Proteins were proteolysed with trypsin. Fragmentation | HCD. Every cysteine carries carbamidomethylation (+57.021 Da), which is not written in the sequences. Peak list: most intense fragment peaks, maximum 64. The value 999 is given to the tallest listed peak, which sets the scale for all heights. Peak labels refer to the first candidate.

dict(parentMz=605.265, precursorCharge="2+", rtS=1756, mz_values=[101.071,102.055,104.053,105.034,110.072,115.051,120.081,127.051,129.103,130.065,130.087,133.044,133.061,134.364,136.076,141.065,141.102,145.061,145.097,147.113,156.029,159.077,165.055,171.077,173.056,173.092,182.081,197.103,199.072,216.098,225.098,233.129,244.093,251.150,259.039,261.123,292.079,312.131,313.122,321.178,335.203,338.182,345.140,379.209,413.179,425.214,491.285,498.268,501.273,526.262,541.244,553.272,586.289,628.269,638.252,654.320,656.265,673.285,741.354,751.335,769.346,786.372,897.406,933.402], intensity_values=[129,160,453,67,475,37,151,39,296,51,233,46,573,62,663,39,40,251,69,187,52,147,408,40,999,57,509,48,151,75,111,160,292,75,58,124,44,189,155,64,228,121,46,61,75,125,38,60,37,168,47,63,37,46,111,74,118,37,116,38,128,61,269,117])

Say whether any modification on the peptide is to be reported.
No modification to report.

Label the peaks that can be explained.
Imm-Q 101.071
Imm-M 104.053
Imm-H 110.072
Imm-Y 136.076
a2 145.061
internal AT-28 145.097
b2 173.056
internal AT 173.092
y1 182.081
internal SH-28 197.103
a3 216.098
internal SH 225.098
b3 244.093
internal HL 251.150
internal SSH 312.131
y2 313.122
internal SHL 338.182
b4 345.140
internal HLQ 379.209
internal TSSH 413.179
internal SSHL 425.214
a7 628.269
b7-18 638.252
b7 656.265
a8 741.354
b8-18 751.335
b8 769.346
b9 897.406

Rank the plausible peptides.
DGATSSHLQMY
Confidence: confident